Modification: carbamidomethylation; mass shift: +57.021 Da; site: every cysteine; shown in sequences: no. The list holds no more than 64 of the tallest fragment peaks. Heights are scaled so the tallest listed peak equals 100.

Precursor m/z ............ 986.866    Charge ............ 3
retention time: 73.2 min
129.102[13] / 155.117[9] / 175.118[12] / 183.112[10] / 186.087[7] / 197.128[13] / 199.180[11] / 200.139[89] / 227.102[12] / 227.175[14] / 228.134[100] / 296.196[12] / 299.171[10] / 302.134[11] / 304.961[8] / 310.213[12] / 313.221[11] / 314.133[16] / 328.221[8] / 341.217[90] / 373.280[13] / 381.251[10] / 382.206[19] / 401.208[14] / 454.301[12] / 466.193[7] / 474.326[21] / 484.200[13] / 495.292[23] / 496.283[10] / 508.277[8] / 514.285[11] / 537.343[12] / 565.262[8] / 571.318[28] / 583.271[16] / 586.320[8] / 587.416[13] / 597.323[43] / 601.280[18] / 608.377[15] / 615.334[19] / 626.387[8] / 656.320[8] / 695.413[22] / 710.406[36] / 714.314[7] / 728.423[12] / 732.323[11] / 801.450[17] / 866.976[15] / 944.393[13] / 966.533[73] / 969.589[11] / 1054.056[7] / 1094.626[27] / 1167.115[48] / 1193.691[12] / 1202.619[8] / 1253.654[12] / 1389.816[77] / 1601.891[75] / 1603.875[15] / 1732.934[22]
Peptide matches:
1) NILLTAPESSTVMPDPVVKPAQVPEVAR, very strong
Monoisotopic mass: 2957.5896 Da | Bond coverage: 14 of 27 | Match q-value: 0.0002 | Source protein: Centromere protein T (Cenpt, Q3TJM4) | Protein positions: 93-120 | Protein's organism: Mus musculus | Neutral mass: 2957.576 Da | Order taken from the database: N1-I2, P7-E8, S9-V12, P14-D15, P16-V17, P20-V23, P24-A27
Fragment assignments: b2 at 228.134, b3 at 341.217, a2 at 200.139, y13 at 1389.816, y15 at 1601.891, y9 at 966.533, y22²⁺ at 1167.115, y5 at 571.318, y10 at 1094.626, y16 at 1732.934, y13²⁺ at 695.413, int(PESSTV) at 601.280, y15²⁺ at 801.450, int(PES) at 314.133, b6-H2O at 608.377, y16²⁺ at 866.976, int(IL) at 227.175, int(PV) at 197.128, y1 at 175.118, int(LLT-H2O) at 310.213, b4 at 454.301, int(PE) at 227.102, y11 at 1193.691, int(PVV) at 296.196, b5-H2O at 537.343, a3 at 313.221, int(IL-CO) at 199.180, int(AQV) at 299.171, y23²⁺ at 1202.619, int(LLT) at 328.221, b6 at 626.387, int(PDPVV) at 508.277, y20²⁺ at 1054.056

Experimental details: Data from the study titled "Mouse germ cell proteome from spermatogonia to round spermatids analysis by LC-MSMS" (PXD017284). The sample was prepared from Mus musculus. Sample conditions: material: male germ cells; fraction: fraction 4. The digesting enzyme was trypsin. Note that the data were acquired on Q Exactive HF with HCD fragmentation.